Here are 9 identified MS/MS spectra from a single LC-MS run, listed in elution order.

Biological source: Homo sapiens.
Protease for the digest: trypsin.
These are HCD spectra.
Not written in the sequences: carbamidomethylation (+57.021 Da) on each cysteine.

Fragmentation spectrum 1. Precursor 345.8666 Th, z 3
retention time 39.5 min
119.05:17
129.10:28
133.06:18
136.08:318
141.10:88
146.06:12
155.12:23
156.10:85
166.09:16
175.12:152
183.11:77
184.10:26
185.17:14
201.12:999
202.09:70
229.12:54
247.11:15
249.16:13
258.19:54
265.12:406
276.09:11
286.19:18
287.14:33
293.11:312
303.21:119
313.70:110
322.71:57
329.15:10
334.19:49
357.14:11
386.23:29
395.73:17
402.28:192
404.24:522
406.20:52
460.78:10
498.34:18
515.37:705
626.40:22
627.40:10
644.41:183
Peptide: DIYELVKR
Match confidence: very strong
Monoisotopic mass: 1034.5760 Da | Precursor error: +1.9 ppm | Intensity explained: 87% | Protein: Ras-related protein Rab-39B (RAB39B, Q96DA2) | Measured neutral mass: 1034.578 Da
Ion assignments: 175.12 y1; 303.21 y2; 402.28 y3; 515.37 y4; 258.19 y4^2; 644.41 y5; 322.71 y5^2; 404.24 y6^2; 460.78 y7^2; 229.12 b2; 286.19 y2-NH3; 498.34 y4-NH3; 626.40 y5-H2O; 313.70 y5-H2O^2; 395.73 y6-NH3^2; 201.12 a2; 265.12 YE-CO internal; 293.11 YE internal; 406.20 IYE internal; 136.08 Y immonium

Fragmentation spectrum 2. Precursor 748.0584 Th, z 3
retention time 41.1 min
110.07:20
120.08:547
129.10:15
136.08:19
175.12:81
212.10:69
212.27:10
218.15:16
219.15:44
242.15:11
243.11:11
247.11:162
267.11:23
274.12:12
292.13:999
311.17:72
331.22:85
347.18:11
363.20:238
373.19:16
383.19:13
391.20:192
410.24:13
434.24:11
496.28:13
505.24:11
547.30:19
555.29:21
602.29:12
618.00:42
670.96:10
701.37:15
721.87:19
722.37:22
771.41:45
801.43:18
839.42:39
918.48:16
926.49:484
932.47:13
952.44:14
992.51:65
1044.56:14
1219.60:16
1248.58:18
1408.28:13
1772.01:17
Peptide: SGFVPNVVHSSEEVVKSERR
Match confidence: strong
Monoisotopic mass: 2241.1502 Da | Precursor error: +1.4 ppm | Intensity explained: 81% | Protein: Ras-related protein Rab-39B (RAB39B, Q96DA2) | Measured neutral mass: 2241.153 Da
Ion assignments: 175.12 y1; 331.22 y2; 547.30 y4; 721.87 y12^2; 771.41 y13^2; 926.49 y16^2; 292.13 b3; 391.20 b4; 602.29 b6; 701.37 b7; 274.12 b3-H2O; 373.19 b4-H2O; 363.20 a4; 212.10 PN internal; 311.17 VPN internal; 410.24 VPNV internal; 110.07 H immonium; 120.08 F immonium; 722.37 y12^2 isotope

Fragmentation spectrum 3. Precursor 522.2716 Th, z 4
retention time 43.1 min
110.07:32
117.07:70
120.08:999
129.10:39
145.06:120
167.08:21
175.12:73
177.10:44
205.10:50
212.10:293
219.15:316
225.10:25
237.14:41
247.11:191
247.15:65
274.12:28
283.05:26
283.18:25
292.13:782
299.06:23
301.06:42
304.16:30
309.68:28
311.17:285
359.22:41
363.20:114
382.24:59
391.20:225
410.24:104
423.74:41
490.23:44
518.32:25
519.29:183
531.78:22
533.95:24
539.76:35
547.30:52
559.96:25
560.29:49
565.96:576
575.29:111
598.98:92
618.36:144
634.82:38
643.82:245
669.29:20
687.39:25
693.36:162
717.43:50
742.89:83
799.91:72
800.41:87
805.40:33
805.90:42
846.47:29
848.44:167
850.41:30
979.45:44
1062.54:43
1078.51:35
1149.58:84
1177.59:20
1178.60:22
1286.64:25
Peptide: SGFVPNVVHSSEEVVKSER
Match confidence: very strong
Monoisotopic mass: 2085.0491 Da | Precursor error: +3.9 ppm | Intensity explained: 87% | Protein: Ras-related protein Rab-39B (RAB39B, Q96DA2) | Measured neutral mass: 2085.057 Da
Ion assignments: 175.12 y1; 304.16 y2; 519.29 y4; 618.36 y5; 309.68 y5^2; 717.43 y6; 359.22 y6^2; 846.47 y7; 423.74 y7^2; 1062.54 y9; 531.78 y9^2; 1149.58 y10; 575.29 y10^2; 1286.64 y11; 643.82 y11^2; 693.36 y12^2; 742.89 y13^2; 799.91 y14^2; 598.98 y16^3; 145.06 b2; 292.13 b3; 391.20 b4; 848.44 b16^2; 565.96 b16^3; 634.82 y11-H2O^2; 274.12 b3-H2O; 117.07 a2; 363.20 a4; 177.10 GF-CO internal; 205.10 GF internal; 212.10 PN internal; 219.15 FV-CO internal; 225.10 HS internal; 237.14 VH internal; 247.15 FV internal; 311.17 VPN internal; 410.24 VPNV internal; 547.30 PNVVH internal; 110.07 H immonium; 120.08 F immonium; 800.41 y14^2 isotope

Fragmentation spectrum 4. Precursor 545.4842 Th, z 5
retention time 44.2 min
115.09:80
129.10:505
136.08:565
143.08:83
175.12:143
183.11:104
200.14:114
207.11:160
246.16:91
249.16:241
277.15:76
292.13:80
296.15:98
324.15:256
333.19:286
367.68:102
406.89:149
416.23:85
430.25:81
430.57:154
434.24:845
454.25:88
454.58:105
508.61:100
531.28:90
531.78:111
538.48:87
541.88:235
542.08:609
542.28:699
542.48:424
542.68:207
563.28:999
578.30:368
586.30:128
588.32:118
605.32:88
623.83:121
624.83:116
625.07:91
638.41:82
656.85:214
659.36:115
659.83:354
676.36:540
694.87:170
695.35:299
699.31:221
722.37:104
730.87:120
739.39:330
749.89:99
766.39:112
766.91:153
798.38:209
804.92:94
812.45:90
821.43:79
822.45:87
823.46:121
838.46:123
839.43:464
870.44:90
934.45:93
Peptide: QVTRHEAEKLAAAYGMKYIETSAR
Match confidence: very strong
Monoisotopic mass: 2722.3861 Da | Precursor error: -0.5 ppm | Intensity explained: 70% | Protein: Ras-related protein Rab-39B (RAB39B, Q96DA2) | Measured neutral mass: 2722.385 Da
Ion assignments: 175.12 y1; 246.16 y2; 333.19 y3; 434.24 y4; 563.28 y5; 676.36 y6; 839.43 y7; 578.30 y10^2; 659.83 y11^2; 695.35 y12^2; 730.87 y13^2; 766.39 y14^2; 586.30 b16^3; 416.23 y4-H2O; 605.32 b5-NH3; 367.68 b6-NH3^2; 531.28 b9-H2O^2; 531.78 b9-NH3^2; 588.32 b10-NH3^2; 623.83 b11-NH3^2; 659.36 b12-NH3^2; 694.87 b13-NH3^2; 804.92 b15-NH3^2; 870.44 b16-NH3^2; 200.14 a2; 541.88 parent-H2O^5; 542.08 parent-NH3^5; 115.09 AA-CO internal; 143.08 AA internal; 249.16 YI-CO internal; 277.15 YI internal; 292.13 AYG internal; 136.08 Y immonium; 542.28 parent-NH3^5 isotope; 542.48 parent-NH3^5 2nd isotope; 542.68 parent-NH3^5 3rd isotope

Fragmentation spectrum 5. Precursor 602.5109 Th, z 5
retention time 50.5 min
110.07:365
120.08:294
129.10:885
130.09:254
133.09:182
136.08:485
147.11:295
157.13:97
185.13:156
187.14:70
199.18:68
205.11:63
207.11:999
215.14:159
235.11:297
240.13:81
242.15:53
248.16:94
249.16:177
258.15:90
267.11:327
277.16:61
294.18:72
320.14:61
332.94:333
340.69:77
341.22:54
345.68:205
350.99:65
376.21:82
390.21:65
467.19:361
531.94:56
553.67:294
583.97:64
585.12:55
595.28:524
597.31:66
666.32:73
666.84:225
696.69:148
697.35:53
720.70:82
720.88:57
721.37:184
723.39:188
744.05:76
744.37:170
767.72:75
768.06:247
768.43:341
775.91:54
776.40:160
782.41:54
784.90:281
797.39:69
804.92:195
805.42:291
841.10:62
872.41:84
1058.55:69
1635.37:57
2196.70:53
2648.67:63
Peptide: HEAEKLAAAYGMKYIETSARDAINVEK
Match confidence: strong
Monoisotopic mass: 3007.5073 Da | Precursor error: +3.6 ppm | Intensity explained: 45% | Protein: Ras-related protein Rab-39B (RAB39B, Q96DA2) | Measured neutral mass: 3007.518 Da
Ion assignments: 147.11 y1; 666.84 y12^2; 723.39 y13^2; 804.92 y14^2; 696.69 y18^3; 744.05 y20^3; 767.72 y21^3; 805.42 y22^3; 267.11 b2; 467.19 b4; 595.28 b5; 390.21 b7^2; 129.10 y1-H2O; 130.09 y1-NH3; 258.15 y2-H2O; 320.14 b3-H2O; 345.68 b6-H2O^2; 110.07 H immonium; 136.08 Y immonium

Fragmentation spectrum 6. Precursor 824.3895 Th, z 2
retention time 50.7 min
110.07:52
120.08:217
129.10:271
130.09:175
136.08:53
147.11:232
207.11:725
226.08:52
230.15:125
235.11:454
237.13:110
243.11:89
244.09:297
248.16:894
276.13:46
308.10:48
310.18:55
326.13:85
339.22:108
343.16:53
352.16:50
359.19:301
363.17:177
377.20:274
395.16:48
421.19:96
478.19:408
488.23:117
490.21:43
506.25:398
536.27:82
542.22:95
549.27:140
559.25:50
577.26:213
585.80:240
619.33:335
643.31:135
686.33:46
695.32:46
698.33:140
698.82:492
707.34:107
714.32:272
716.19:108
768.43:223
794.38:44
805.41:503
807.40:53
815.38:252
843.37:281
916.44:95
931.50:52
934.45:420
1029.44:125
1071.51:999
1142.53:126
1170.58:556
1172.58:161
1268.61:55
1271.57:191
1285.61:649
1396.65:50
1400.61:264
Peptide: SFQN[+0.9840]VHEWLEETK
Match confidence: very strong
Monoisotopic mass: 1646.7577 Da | Precursor error: +4.1 ppm | Intensity explained: 89% | Protein: Ras-related protein Rab-39B (RAB39B, Q96DA2) | Measured neutral mass: 1646.764 Da
Ion assignments: 147.11 y1; 248.16 y2; 377.20 y3; 506.25 y4; 619.33 y5; 805.41 y6; 934.45 y7; 1071.51 y8; 536.27 y8^2; 1170.58 y9; 585.80 y9^2; 1285.61 y10; 643.31 y10^2; 707.34 y11^2; 235.11 b2; 363.17 b3; 478.19 b4; 577.26 b5; 714.32 b6; 843.37 b7; 1029.44 b8; 1142.53 b9; 1271.57 b10; 1400.61 b11; 129.10 y1-H2O; 130.09 y1-NH3; 230.15 y2-H2O; 359.19 y3-H2O; 488.23 y4-H2O; 916.44 y7-H2O; 1396.65 y11-NH3; 698.33 y11-H2O^2; 698.82 y11-NH3^2; 559.25 b5-H2O; 207.11 a2; 549.27 a5; 686.33 a6; 815.38 parent-H2O^2; 237.13 VH internal; 244.09 QN[+0.9840] internal; 276.13 FQ internal; 343.16 QN[+0.9840]V internal; 352.16 N[+0.9840]VH internal; 110.07 H immonium; 120.08 F immonium

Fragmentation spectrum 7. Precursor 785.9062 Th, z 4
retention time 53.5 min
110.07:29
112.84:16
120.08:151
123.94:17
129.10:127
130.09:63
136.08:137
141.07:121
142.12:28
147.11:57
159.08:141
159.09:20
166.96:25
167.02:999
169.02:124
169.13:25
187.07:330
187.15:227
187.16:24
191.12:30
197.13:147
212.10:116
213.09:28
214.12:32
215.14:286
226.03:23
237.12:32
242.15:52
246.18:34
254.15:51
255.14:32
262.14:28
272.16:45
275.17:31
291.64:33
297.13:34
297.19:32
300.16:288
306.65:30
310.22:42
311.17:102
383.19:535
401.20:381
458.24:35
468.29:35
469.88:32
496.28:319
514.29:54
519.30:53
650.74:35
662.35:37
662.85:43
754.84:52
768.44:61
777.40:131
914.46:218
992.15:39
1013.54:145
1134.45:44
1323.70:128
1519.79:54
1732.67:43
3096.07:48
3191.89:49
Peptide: GEITIQEGWEGVKSGFVPNVVHSSEEVVK
Match confidence: strong
Monoisotopic mass: 3139.5826 Da | Precursor error: +4.2 ppm | Intensity explained: 64% | Protein: Ras-related protein Rab-39B (RAB39B, Q96DA2) | Measured neutral mass: 3139.596 Da
Ion assignments: 147.11 y1; 246.18 y2; 777.40 y7; 914.46 y8; 1013.54 y9; 1323.70 y12; 662.35 y12^2; 187.07 b2; 300.16 b3; 401.20 b4; 514.29 b5; 129.10 y1-H2O; 130.09 y1-NH3; 383.19 b4-H2O; 496.28 b5-H2O; 159.08 a2; 272.16 a3; 169.13 VP-CO internal; 187.15 IT-CO internal; 197.13 VP internal; 212.10 PN internal; 214.12 NV internal; 215.14 IT internal; 242.15 IQ internal; 311.17 VPN internal; 458.24 FVPN internal; 110.07 H immonium; 120.08 F immonium; 159.09 W immonium; 662.85 y12^2 isotope

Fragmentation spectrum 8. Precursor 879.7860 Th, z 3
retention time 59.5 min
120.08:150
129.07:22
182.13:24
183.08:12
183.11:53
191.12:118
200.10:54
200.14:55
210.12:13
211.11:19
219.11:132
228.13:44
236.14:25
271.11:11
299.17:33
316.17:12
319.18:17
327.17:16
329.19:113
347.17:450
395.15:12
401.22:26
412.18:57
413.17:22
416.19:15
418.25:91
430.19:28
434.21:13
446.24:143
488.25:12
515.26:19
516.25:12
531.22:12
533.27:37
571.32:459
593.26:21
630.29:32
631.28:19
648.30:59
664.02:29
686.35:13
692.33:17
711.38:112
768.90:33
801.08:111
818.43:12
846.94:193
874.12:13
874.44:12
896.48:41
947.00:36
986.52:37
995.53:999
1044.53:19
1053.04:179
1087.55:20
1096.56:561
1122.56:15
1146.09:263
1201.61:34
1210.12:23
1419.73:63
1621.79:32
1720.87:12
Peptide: FAQVSDPTVGVDFFSRLVEIEPGK
Match confidence: strong
Monoisotopic mass: 2636.3486 Da | Precursor error: -4.7 ppm | Intensity explained: 74% | Protein: Ras-related protein Rab-39B (RAB39B, Q96DA2) | Measured neutral mass: 2636.336 Da
Ion assignments: 711.38 y12^2; 768.90 y13^2; 818.43 y14^2; 846.94 y15^2; 896.48 y16^2; 947.00 y17^2; 995.53 y18^2; 1053.04 y19^2; 1096.56 y20^2; 1146.09 y21^2; 1210.12 y22^2; 219.11 b2; 347.17 b3; 446.24 b4; 533.27 b5; 648.30 b6; 986.52 y18-H2O^2; 1044.53 y19-NH3^2; 1087.55 y20-H2O^2; 1201.61 y22-NH3^2; 515.26 b5-H2O; 516.25 b5-NH3; 630.29 b6-H2O; 631.28 b6-NH3; 191.12 a2; 319.18 a3; 874.12 parent-NH3^3; 200.10 AQ internal; 200.14 QV-CO internal; 228.13 QV internal; 430.19 QVSD internal; 120.08 F immonium

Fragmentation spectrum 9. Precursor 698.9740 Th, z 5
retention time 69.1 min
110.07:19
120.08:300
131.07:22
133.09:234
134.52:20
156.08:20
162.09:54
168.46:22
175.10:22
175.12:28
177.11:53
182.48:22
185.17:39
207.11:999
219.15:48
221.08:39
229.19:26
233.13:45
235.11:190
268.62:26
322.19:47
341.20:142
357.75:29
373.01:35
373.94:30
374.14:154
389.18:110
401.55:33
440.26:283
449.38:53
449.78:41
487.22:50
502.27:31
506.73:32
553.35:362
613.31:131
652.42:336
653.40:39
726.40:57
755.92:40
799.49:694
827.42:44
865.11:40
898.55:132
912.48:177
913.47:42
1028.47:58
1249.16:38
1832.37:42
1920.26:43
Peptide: SFQNVHEWLEETKVHVQPYQIVFVLVGHK
Match confidence: strong
Monoisotopic mass: 3489.8197 Da | Precursor error: +4.0 ppm | Intensity explained: 69% | Protein: Ras-related protein Rab-39B (RAB39B, Q96DA2) | Measured neutral mass: 3489.834 Da
Ion assignments: 341.20 y3; 440.26 y4; 553.35 y5; 652.42 y6; 799.49 y7; 898.55 y8; 449.78 y8^2; 235.11 b2; 1028.47 b8; 827.42 b20^3; 865.11 b21^3; 755.92 y13-NH3^2; 207.11 a2; 389.18 QPY internal; 502.27 PYQI internal; 110.07 H immonium; 120.08 F immonium